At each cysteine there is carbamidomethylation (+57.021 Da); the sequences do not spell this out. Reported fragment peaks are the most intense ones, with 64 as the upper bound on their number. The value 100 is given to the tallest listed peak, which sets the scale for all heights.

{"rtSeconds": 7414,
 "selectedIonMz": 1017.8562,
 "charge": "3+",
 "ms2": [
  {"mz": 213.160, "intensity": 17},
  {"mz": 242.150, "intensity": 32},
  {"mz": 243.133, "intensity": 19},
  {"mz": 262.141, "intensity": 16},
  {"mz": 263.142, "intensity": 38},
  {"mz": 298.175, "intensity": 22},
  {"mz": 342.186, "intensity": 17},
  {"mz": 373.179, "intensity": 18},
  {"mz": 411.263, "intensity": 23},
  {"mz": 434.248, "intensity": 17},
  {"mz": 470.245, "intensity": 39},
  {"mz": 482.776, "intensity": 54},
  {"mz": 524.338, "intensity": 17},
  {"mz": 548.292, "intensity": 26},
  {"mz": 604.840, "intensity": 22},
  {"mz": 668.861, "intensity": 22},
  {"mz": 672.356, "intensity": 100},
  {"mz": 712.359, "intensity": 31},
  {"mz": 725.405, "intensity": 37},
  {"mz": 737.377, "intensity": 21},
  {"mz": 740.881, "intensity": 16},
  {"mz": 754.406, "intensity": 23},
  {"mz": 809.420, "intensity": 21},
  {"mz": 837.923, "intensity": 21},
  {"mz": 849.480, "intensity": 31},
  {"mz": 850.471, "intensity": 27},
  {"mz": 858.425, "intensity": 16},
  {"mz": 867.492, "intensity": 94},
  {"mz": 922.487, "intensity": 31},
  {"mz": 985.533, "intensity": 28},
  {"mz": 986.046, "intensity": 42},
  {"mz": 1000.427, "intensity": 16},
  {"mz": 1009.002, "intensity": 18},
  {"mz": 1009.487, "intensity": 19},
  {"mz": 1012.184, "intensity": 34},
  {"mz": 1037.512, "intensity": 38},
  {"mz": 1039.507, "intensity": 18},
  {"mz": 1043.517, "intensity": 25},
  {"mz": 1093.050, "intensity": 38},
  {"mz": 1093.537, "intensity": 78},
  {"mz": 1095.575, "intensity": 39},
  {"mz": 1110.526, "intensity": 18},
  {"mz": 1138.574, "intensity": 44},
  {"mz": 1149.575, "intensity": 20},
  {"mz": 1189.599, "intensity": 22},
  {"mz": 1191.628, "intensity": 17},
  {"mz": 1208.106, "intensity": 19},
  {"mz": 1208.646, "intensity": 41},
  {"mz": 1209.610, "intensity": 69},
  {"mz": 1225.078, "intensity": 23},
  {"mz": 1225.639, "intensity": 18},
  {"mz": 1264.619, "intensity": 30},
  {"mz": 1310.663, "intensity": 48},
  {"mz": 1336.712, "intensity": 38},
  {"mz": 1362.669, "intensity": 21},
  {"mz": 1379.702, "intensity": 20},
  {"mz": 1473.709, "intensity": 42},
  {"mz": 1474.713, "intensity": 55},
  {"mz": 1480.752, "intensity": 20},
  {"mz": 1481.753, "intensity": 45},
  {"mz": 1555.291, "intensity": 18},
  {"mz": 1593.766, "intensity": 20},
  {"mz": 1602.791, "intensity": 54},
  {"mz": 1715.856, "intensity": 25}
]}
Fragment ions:
262.141: y2
672.356: y6
809.420: y7
922.487: y8
1037.512: y9
1138.574: y10
1209.610: y11
1310.663: y12
1473.709: y13
737.377: y13++
1602.791: y14
1715.856: y15
858.425: y15++
1093.050: y19++
1264.619: y22++
298.175: b3
411.263: b4
524.338: b5
867.492: b8
1095.575: b10
1336.712: b12
849.480: b8-H2O
850.471: b8-NH3
1191.628: b11-NH3
1012.184: parent-NH3+++
242.150: int. LQ
243.133: int. LE
342.186: int. PML
470.245: int. QPML
1474.713: y13 M+1
Sequence: IPSLLNTQPMLQLEYTATDLHPEALKD
ID confidence: confident
Chemical formula: C136H219N33O44S | Mass error: -5.5 ppm | Share of listed intensity explained: 55% | Bond coverage: 16 of 26 | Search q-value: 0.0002

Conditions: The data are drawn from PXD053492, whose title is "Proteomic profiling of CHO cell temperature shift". organism=Cricetulus griseus. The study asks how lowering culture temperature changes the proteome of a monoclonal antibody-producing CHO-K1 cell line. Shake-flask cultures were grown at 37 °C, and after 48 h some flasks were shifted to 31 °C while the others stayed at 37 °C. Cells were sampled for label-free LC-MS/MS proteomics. Experimental condition: strain: CHO-K1 (monoclonal antibody producing); material: cells; medium: SFM-II; treatment: 37 °C (no shift). The digestion used trypsin. Instrument: Orbitrap Eclipse, HCD.